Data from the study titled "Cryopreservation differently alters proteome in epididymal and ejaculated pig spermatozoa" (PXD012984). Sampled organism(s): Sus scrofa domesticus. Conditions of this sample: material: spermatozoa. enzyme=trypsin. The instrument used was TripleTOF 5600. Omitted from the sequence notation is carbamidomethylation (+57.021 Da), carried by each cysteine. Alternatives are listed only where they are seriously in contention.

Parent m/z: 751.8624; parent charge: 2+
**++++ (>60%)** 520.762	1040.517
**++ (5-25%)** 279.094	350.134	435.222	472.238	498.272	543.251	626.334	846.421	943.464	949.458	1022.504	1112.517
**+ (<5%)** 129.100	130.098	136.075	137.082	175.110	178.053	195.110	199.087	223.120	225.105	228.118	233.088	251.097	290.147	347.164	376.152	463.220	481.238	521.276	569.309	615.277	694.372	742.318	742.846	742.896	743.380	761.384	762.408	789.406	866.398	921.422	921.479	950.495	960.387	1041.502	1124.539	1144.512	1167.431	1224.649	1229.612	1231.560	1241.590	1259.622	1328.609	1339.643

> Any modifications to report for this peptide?
No modification to report.

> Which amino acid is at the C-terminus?
R, that is, arginine.

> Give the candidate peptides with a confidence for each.
1. YDALPPGYGAPPER - very likely

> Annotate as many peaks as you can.
mz,ion
136.08,immonium Y
279.09,b2
350.13,b3
435.22,a4
463.22,b4
472.24,y9++
481.24,y4-NH3
498.27,y4
520.76,y10++
569.31,y5
626.33,y6
846.42,y8
943.46,y9
1022.50,y10-H2O
1040.52,y10
1224.65,y12
1328.61,b13
1339.64,y13

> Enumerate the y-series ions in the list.
y4, y5, y6, y8, y9, y10, y12 and y13.

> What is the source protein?
GRAM domain-containing protein (A0A4X1W2B9), residues 235 to 248 (other genes whose proteins hold it: 6).